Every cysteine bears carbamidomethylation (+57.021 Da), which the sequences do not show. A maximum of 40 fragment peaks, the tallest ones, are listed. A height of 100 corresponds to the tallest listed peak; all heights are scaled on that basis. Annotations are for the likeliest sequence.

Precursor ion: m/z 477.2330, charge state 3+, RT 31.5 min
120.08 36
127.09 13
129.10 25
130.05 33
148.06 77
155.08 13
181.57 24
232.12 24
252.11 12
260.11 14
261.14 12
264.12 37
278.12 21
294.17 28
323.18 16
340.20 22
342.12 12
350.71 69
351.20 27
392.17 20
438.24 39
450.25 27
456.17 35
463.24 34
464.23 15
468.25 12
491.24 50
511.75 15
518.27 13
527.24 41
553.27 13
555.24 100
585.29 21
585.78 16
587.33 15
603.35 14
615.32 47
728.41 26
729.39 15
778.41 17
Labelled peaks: 148.06 y1; 261.14 y2; 778.41 y7; 438.24 y8 2+; 342.12 b3; 456.17 b5; 555.24 b6; 278.12 b6 2+; 511.75 b11 2+; 585.29 b12 2+; 130.05 y1-H2O; 392.17 b5-CH4SO; 491.24 b6-CH4SO; 527.24 a6; 252.11 int. HGG; 340.20 int. PGGK; 468.25 int. PGGKQ; 615.32 int. PGGKQF; 120.08 F immonium
Hits: {"GM[Oxidation]HGGVPGGKQFIE": 0.98}
Elemental formula: C62H96N18O19S | Error: -3.4 ppm | Bond coverage: 7 of 13 | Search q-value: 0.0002 | Precursor neutral mass: 1428.677 Da | Stretches of unproven order: G1-H3, G8-Q11

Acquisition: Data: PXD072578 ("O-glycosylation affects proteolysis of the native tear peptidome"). The sample analysed here came from Homo sapiens. Sample conditions: material: tear fluid; extract: endogenous peptides (10 kDa filtrate). Take into account that no protease digestion was applied to these peptides. Which instrument and fragmentation? Orbitrap Eclipse and HCD.